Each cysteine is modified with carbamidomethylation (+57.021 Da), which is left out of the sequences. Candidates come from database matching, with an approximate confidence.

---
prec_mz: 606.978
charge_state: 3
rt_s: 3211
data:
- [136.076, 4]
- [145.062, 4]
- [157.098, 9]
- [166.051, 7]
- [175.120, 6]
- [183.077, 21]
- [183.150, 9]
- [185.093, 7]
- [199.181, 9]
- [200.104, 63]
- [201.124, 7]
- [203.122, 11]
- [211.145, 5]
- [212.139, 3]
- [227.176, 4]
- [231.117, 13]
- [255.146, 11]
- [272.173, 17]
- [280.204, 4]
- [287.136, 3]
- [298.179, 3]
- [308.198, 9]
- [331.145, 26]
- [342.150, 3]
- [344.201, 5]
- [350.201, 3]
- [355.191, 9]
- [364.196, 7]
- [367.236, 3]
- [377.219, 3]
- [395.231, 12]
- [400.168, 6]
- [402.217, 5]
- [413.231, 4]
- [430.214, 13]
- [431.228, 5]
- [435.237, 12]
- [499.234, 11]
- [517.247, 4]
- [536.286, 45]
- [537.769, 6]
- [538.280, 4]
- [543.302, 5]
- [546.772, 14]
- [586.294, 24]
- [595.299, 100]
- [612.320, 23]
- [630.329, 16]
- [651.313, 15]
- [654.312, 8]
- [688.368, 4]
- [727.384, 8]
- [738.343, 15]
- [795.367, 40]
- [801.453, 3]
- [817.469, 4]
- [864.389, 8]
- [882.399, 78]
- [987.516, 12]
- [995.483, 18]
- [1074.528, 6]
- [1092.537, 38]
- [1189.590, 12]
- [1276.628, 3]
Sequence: AQMVLSPPLSGSDTYPR
Confidence in the match: 99%
Formula: C79H127N21O26S; Cleavages seen: 15 of 16; Protein: Serine/threonine-protein kinase PAK 5 (PAK5, Q9P286); Order not fixed by the main ion series: A1-Q2
Assigned peaks:
| m/z | ion |
|---|---|
| 136.08 | imm(Y) |
| 145.06 | internal SG |
| 157.10 | internal SP-CO |
| 175.12 | y1 |
| 183.08 | b2-NH3 |
| 183.15 | internal PL-CO |
| 185.09 | internal SP |
| 200.10 | b2 |
| 201.12 | internal LS |
| 203.12 | internal MV-CO |
| 211.15 | internal PL |
| 231.12 | internal MV |
| 255.15 | y2-NH3 |
| 272.17 | y2 |
| 298.18 | internal LSP |
| 308.20 | internal PPL |
| 331.15 | b3 |
| 344.20 | internal MVL |
| 395.23 | internal LSPP |
| 402.22 | a4 |
| 430.21 | b4 |
| 435.24 | y3 |
| 536.29 | y4 |
| 537.77 | y10-H2O++ |
| 543.30 | b5 |
| 546.77 | y10++ |
| 586.29 | y11-H2O++ |
| 595.30 | y11++ |
| 612.32 | b6-H2O |
| 630.33 | b6 |
| 651.31 | y5 |
| 727.38 | b7 |
| 738.34 | y6 |
| 795.37 | y7 |
| 864.39 | y8-H2O |
| 882.40 | y8 |
| 995.48 | y9 |
| 1074.53 | y10-H2O |
| 1092.54 | y10 |
| 1189.59 | y11 |
| 1276.63 | y12 |

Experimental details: Organism(s): Homo sapiens. Digest: trypsin. For these spectra the fragmentation method was HCD.